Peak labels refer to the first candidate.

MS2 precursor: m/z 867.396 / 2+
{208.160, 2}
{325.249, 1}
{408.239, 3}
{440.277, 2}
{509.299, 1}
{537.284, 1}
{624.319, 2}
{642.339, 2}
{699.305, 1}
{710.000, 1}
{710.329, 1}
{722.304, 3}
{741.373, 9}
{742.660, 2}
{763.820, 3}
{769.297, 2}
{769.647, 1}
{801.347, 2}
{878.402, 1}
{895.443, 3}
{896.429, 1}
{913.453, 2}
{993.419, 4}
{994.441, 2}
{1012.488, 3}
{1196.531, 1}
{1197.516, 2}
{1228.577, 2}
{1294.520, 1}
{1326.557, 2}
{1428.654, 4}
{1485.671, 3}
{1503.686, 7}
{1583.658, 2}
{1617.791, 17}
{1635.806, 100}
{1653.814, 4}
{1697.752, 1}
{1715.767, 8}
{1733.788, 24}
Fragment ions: 208.160 y(2) +GK[Label:2H(4)] | 408.239 y(4) +AE | 537.284 y(5) +E | 741.373 y(7) +GF | 1012.488 y(10) +GVD | 1294.520 y(12) +S[Phospho]D | 325.249 b(2) +R[Label:13C(6)]R[Label:13C(6)] | 440.277 b(3) +D | 722.304 b(5) +S[Phospho]D | 878.402 b(7) +GV | 993.419 b(8) +D | 1197.516 b(10) +GF | 1326.557 b(11) +E | 699.305 b(12)++ +A | 763.820 b(13)++ +E | 1583.658 b(14) +G | 1196.531 y(12)-H3PO4 | 509.299 b(4)-H3PO4 | 624.319 b(5)-H3PO4 | 895.443 b(8)-H3PO4 | 1228.577 b(11)-H3PO4 | 1428.654 b(13)-H3PO4 | 1485.671 b(14)-H3PO4 | 1733.788 precursor
Possible identities:
  R[Label:13C(6)]R[Label:13C(6)]DS[Phospho]DGVDGFEAEGK[Label:2H(4)] (confidence 99%)
PTMs: a heavy SILAC label on R1, a heavy SILAC label on R2, phosphorylation on S4 and a SILAC label on K15
Molecular formula: C54[13C]12H101[2H]4N22O30P
Measured neutral mass: 1732.777 Da

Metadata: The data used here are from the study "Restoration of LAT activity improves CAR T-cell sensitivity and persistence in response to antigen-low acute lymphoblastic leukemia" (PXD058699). The sample analysed here came from Homo sapiens. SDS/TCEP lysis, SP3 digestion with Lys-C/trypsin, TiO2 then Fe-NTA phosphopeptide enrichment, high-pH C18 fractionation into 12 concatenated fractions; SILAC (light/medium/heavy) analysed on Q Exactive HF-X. Cleavage enzyme: trypsin. Spectra from Q Exactive HF-X. Fragment peaks have been charge-reduced to 1+ wherever their charge could be determined.